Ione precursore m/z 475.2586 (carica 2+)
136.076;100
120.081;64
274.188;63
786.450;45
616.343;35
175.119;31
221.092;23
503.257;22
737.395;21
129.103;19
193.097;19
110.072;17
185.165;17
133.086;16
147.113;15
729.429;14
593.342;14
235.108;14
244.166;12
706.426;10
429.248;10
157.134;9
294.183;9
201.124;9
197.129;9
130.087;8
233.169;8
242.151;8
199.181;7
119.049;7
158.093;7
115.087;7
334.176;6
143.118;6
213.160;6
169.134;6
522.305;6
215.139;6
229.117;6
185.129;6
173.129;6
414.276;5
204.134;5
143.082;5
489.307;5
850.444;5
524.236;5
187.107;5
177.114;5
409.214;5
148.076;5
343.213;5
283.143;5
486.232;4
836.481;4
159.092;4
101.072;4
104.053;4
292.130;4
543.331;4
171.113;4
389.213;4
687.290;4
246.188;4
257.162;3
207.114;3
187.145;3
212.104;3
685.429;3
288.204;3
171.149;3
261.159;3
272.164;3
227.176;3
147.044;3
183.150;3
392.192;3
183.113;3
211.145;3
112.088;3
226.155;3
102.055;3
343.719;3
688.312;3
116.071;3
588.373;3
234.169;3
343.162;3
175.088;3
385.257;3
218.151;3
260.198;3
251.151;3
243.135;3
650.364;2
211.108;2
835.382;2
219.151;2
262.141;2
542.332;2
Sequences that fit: {"YGLLNDVR": "confident, 99%"}
Modified residues: none
Formula: C42H68N12O13
Monoisotopic mass: 948.5029 Da
Mass error: -0.2 ppm
Intensity explained: 45%
Interpreted peaks: 136.08 imm(Y), 274.19 y2, 786.45 y7, 616.34 y5, 175.12 y1, 221.09 b2, 503.26 y4, 193.10 a2, 729.43 y6, 429.25 b4-H2O, 199.18 int(LL-CO), 158.09 y1-NH3, 334.18 b3, 143.12 int(GL-CO), 486.23 y4-NH3, 171.11 int(GL), 389.21 y3, 257.16 y2-NH3, 227.18 int(LL), 112.09 imm(R-NH3), 343.16 int(LND)

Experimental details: The digestion used trypsin. The peptides were measured on Q Exactive.